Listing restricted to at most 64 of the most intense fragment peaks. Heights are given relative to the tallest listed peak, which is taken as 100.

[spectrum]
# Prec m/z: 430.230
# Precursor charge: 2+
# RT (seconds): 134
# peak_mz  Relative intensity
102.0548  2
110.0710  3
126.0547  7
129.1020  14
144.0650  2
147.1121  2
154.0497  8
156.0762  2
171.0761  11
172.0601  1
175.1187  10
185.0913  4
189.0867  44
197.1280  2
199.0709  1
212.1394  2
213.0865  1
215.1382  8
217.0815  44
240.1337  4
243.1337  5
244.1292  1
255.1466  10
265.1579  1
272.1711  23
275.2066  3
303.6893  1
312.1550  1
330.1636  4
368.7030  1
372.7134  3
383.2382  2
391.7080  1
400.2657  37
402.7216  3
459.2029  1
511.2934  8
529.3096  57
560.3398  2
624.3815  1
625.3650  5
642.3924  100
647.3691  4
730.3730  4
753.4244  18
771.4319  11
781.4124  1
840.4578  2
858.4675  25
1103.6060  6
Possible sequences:
1. DPSGLDKK, probability 90%
Modified residues: none; Theoretical neutral mass: 858.4447 Da; Share of listed intensity explained: 7%; Backbone bonds with an ion: 5 of 7; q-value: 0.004; Precursor neutral mass: 858.445 Da; Order not shown by the fragments: G4-D6
Assignments:
| m/z | ion |
|---|---|
| 147.11 | y1 +K |
| 275.21 | y2 +K |
| 560.34 | y5 +GLD |
| 647.37 | y6 +S |
| 372.71 | y7++ +P |
| 213.09 | b2 +DP |
| 129.10 | y1-H2O |
| 185.09 | a2 |

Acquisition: Proteins were subjected to digestion with trypsin. Spectrometer: Orbitrap Fusion Lumos.